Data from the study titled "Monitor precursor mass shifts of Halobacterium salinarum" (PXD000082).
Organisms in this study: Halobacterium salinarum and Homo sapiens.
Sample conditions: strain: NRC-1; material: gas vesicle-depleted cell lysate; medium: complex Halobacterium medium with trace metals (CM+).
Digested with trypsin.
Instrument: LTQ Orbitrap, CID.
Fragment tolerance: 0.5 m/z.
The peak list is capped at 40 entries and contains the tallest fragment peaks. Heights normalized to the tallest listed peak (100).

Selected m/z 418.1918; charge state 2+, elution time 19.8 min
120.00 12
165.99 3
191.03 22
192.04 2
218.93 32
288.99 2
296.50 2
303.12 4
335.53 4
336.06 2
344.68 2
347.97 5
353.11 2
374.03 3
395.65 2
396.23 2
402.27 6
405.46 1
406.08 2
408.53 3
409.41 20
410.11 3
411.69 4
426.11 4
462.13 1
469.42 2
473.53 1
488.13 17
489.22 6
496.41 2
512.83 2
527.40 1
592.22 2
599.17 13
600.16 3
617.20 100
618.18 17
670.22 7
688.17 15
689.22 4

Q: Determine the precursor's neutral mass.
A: 834.369 Da, obtained as 2 × (m/z − 1.00728).

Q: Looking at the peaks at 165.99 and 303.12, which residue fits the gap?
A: The two peaks differ by 137.13; this matches histidine (H), residue mass 137.06.

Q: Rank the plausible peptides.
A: FAENAHF (99%)

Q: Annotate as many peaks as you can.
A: {"165.99": "y1+", "191.03": "a2+", "218.93": "b2+", "303.12": "y2+", "344.68": "y6++", "347.97": "b3+", "374.03": "y3+", "409.41": "precursor-H2O++", "462.13": "b4+", "488.13": "y4+", "489.22": "y4+ isotope", "599.17": "y5-H2O+", "617.20": "y5+", "618.18": "y5+ isotope", "688.17": "y6+", "689.22": "y6+ isotope"}

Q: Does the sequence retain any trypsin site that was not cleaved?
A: Missed cleavages: none.